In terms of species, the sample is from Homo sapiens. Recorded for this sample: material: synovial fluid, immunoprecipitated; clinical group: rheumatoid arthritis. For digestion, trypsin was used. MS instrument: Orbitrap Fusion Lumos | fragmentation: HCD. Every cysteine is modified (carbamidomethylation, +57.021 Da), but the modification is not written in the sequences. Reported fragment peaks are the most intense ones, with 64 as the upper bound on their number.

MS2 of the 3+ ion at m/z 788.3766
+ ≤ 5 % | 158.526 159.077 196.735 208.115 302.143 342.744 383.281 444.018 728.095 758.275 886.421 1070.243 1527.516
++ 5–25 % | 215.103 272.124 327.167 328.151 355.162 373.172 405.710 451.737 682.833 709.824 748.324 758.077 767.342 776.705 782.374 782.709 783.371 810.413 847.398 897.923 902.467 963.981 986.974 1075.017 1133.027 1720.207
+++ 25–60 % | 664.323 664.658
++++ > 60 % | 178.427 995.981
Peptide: VDGTPVTQGM[+15.9949]ETTQPSKQSNNK
Est. probability: 0.90
Mods: oxidation on M10
Theoretical neutral mass: 2362.1071 Da
Fragment assignments: 159.077 internal GT, 215.103 b(2), 272.124 b(3), 327.167 internal TQP, 355.162 b(4)-H2O, 373.172 b(4), 451.737 y(8)^2+, 782.374 precursor-H2O^3+, 782.709 precursor-NH3^3+, 783.371 y(14)^2+, 847.398 y(15)^2+, 897.923 y(16)^2+, 902.467 y(8), 963.981 y(18)-CH4SO^2+, 986.974 y(18)-H2O^2+, 995.981 y(18)^2+, 1075.017 y(20)^2+